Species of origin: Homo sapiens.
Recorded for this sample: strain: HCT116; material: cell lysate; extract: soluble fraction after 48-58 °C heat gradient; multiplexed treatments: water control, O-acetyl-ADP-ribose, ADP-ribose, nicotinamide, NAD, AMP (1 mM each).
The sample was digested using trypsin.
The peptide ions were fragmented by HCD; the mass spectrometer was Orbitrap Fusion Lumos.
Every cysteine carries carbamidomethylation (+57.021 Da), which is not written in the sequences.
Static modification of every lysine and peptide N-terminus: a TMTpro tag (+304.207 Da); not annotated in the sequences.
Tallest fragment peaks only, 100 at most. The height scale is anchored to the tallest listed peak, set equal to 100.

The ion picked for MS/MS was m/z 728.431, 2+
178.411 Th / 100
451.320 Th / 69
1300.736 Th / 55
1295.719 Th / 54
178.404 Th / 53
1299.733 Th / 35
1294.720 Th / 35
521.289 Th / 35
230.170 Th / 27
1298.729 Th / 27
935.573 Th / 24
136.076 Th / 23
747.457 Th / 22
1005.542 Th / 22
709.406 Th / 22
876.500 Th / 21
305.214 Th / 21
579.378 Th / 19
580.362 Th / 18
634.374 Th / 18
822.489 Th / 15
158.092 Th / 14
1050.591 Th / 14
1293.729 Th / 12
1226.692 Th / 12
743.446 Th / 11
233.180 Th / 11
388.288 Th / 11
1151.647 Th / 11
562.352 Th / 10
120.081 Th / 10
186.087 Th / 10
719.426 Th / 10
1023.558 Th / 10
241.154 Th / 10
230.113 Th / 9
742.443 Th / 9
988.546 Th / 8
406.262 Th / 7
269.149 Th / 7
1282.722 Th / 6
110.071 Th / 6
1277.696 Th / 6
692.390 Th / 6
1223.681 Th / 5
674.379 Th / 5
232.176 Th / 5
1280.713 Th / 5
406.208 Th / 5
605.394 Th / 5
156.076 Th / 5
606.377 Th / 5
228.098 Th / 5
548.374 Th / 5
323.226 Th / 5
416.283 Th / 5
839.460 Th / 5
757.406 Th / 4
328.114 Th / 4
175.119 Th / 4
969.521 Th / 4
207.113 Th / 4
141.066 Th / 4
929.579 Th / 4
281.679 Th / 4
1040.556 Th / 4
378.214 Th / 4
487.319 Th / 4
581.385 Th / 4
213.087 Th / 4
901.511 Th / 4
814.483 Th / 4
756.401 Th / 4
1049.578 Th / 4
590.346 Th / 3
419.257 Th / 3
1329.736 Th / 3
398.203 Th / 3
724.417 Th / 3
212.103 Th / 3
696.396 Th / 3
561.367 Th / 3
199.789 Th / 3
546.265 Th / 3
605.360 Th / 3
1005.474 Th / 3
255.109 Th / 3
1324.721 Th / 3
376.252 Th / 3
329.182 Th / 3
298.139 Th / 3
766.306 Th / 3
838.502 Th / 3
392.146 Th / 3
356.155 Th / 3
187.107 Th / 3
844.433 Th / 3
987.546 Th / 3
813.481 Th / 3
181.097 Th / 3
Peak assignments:
* 305.214 = tag ion
* 406.262 = b1
* 451.320 = y1
* 521.289 = b2
* 562.352 = y2-H2O
* 580.362 = y2
* 606.377 = a3
* 634.374 = b3
* 709.406 = y3
* 719.426 = precursor-H2O(2+)
* 747.457 = b4
* 822.489 = y4
* 876.500 = b5
* 935.573 = y5
* 1005.542 = b6
* 1050.591 = y6
ID: TDLLEEK
ID confidence: 35%
Other possibilities: TDLIEEK, 30%; TDILEEK, 30%
Precursor neutral mass: 1454.847 Da